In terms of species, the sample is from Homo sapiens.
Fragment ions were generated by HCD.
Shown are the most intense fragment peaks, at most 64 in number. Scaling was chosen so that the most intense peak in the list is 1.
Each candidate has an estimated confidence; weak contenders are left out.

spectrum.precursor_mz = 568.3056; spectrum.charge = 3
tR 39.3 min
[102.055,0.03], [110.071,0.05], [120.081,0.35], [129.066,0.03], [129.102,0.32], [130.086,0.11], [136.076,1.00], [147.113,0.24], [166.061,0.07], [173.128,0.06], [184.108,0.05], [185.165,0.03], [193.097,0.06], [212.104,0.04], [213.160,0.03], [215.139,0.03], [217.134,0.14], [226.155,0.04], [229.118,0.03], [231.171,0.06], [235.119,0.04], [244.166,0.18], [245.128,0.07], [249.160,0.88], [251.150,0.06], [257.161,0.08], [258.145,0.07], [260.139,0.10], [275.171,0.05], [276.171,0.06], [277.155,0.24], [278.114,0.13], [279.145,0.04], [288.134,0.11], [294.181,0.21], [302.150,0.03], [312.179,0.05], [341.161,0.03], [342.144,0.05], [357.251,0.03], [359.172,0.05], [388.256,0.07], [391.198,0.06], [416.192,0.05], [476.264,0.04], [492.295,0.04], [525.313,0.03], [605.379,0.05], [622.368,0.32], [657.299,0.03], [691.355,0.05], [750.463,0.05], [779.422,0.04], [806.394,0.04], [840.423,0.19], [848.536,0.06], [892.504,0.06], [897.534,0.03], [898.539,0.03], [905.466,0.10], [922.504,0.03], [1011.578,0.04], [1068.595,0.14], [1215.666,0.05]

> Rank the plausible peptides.
LYNPFGNFKPHLQK
Reliability: 99%

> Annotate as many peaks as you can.
147.113,y1
275.171,y2
388.256,y3
525.313,y4
622.368,y5
750.463,y6
897.534,y7
1011.578,y8
1068.595,y9
1215.666,y10
277.155,b2
391.198,b3
129.102,y1-H2O
130.086,y1-NH3
257.161,y2-H2O
258.145,y2-NH3
249.160,a2
184.108,int. NP-CO
212.104,int. NP
217.134,int. PF-CO
226.155,int. KP
235.119,int. PH
245.128,int. PF
251.150,int. HL
276.171,int. FK
278.114,int. YN
302.150,int. PFG
359.172,int. NPF
416.192,int. NPFG
476.264,int. PHLQ
691.355,int. PFGNFK
110.071,immonium H
120.081,immonium F
136.076,immonium Y
898.539,y7 isotope

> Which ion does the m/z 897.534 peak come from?
m/z 897.534 is labelled y7, which refers to the last 7 residues (FKPHLQK), charge 1+.

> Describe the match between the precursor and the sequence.
Compared with the calculated m/z (568.3070), the error amounts to -2.4 ppm.

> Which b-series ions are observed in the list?
b2 and b3.